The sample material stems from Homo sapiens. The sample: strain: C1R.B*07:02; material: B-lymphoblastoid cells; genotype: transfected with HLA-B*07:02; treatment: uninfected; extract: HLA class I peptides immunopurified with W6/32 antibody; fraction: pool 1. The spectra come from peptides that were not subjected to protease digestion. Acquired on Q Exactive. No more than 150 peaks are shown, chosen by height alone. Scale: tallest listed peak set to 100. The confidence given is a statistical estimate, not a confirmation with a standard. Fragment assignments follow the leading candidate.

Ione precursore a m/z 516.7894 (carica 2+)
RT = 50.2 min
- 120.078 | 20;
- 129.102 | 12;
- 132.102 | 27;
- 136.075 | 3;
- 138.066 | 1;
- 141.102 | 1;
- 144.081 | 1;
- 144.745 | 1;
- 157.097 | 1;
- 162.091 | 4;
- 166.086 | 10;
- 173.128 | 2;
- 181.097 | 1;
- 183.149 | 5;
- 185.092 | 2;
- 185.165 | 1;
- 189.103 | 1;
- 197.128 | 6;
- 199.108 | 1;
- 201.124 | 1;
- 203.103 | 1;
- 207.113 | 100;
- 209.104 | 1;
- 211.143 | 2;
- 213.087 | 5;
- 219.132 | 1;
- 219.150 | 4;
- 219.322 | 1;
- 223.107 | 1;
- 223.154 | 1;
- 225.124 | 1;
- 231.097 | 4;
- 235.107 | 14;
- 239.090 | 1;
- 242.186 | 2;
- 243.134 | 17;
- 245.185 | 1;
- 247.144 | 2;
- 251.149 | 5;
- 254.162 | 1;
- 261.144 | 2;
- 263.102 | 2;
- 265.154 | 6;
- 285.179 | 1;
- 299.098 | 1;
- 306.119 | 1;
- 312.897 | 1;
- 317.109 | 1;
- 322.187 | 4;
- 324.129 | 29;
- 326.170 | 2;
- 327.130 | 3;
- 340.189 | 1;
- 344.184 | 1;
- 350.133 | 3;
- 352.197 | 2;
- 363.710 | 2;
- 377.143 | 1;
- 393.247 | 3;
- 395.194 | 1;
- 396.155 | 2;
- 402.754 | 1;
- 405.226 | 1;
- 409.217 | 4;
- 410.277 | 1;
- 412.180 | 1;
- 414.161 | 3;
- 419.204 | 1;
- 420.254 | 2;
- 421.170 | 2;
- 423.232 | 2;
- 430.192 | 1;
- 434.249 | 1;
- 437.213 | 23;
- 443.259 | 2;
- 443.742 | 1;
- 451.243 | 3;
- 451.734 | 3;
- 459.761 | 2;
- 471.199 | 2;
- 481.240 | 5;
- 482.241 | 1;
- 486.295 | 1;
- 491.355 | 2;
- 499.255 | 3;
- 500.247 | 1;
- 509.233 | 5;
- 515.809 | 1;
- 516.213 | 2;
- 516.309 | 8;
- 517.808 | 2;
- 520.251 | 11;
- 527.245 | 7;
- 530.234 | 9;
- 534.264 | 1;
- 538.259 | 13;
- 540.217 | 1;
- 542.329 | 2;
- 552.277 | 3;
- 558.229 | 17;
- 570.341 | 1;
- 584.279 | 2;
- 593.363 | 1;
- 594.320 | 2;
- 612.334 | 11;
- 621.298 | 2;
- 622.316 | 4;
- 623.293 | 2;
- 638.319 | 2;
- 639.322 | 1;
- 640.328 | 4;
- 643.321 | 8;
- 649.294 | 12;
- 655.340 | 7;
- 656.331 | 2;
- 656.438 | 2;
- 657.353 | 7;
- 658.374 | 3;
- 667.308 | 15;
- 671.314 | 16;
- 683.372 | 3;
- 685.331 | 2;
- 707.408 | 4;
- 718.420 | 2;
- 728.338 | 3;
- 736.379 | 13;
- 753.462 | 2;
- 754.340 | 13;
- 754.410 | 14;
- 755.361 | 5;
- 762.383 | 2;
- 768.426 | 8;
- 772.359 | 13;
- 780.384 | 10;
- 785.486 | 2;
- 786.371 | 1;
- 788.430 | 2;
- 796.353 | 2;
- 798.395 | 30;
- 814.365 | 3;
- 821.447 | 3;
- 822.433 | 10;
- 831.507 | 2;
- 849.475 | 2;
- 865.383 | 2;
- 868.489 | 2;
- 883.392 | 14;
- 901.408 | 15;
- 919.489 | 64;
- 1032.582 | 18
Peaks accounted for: y1 (166.086), y2 (265.154), y3 (393.247), y5 (593.363), y6 (707.408), y7 (822.433), y8 (919.489), b2 (211.143), b3 (326.170), b5 (527.245), b6 (640.328), b7 (768.426), b8(2+) (434.249), y2-H2O (247.144), y8-H2O(2+) (451.243), y8-NH3(2+) (451.734), b5-H2O (509.233), b6-H2O (622.316), b8-H2O (849.475), a2 (183.149), a6 (612.334), int. DNS-H2O (299.098), int. DNS (317.109), int. PDN (327.130), int. PDNS (414.161), int. DNSL (430.192), int. NSLK (443.259), int. PDNSLK (655.340), imm(F) (120.078)
Top candidate: LPDNSLKVF
Match probability: 0.99
Mods: none; Monoisotopic mass: 1031.5651 Da; Share of listed intensity explained: 23%; Bond coverage: 8 of 8; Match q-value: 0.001; From protein: Beta/gamma crystallin domain-containing protein 1 (CRYBG1, Q9Y4K1); Location: 1304-1312; Taxon: Homo sapiens; Observed mass: 1031.564 Da; Order not fixed by the main ion series: none